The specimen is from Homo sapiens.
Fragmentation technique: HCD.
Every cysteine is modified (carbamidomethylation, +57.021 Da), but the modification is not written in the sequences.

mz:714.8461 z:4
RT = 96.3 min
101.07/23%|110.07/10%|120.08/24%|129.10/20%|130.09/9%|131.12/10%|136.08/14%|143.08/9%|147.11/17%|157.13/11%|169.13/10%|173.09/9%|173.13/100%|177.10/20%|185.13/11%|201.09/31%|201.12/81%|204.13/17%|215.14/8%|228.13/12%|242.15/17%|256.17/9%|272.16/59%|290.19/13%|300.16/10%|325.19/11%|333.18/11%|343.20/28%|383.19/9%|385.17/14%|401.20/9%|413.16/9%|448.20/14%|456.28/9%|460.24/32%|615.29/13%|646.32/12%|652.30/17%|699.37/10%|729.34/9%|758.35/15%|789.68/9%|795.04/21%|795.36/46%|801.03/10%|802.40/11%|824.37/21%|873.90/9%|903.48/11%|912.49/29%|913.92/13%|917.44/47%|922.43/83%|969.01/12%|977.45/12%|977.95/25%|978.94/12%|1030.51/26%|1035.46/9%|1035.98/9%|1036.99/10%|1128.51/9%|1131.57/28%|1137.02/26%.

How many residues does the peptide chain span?
Length: 26 residues.

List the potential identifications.
1. SLAALQSDVQPVGHDYVEEVRN(+0.98)DEGK: 0.99

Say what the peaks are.
ion	m/z
imm. Q	101.07
imm. H	110.07
y1-H2O	129.10
y1-NH3	130.09
imm. Y	136.08
AA internal	143.08
y1	147.11
LA-CO internal	157.13
a2	173.13
LA internal	185.13
b2	201.12
y2	204.13
VQ internal	228.13
LQ internal	242.15
LAA internal	256.17
b3	272.16
b4-H2O	325.19
y3	333.18
b4	343.20
y4	448.20
b5	456.28
y16(3+)	615.29
y19(3+)	729.34
y20(3+)	758.35
y21(3+)	801.03
y14(2+)	824.37
y15(2+)	873.90
y16(2+)	922.43
y17-H2O(2+)	977.45
y17-NH3(2+)	977.95
y18(2+)	1035.98
y20-NH3(2+)	1128.51
y20(2+)	1137.02

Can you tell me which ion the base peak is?
The ion a2 accounts for m/z 173.13: the first 2 residues (SL), charge 1+, minus CO.

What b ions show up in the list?
b2, b3, b4 and b5.